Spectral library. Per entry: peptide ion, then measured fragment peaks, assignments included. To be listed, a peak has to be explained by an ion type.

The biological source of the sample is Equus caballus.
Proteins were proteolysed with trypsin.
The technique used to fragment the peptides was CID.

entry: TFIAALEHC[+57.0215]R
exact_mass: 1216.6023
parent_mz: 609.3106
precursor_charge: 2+
peak_mz: [856.407,86.096,249.122,221.127,601.247,969.487,785.373,120.081,472.206,714.337,335.147,175.116,362.212,428.709,74.060,600.806]
relInt: [100,98,98,54,43,41,35,22,20,20,18,18,18,16,13,12]
annotation: ["y7","Imm-L/I","b2","a2","y4","y8","y6","Imm-F","y3","y5","y2","y1","b3","y7²⁺","a1","prec-NH3²⁺"]
Chance of being right: 99%

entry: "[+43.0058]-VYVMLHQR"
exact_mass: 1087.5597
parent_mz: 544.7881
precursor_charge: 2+
peak_mz: [136.076,684.356,115.086,143.082,405.215,440.235,86.096,536.274,553.317,783.425,306.145,392.222,72.080,423.211,946.494,342.680,667.336,929.462]
relInt: [100,90,67,62,62,54,39,23,21,20,19,18,15,11,11,11,11,10]
annotation: ["Imm-Y","y5","a1","b1","b3","y3","Imm-L/I","prec-NH3²⁺","y4","y6","b2","y6²⁺","Imm-V","y3-NH3","y7","y5²⁺","y5-NH3","y7-NH3"]
Chance of being right: 90%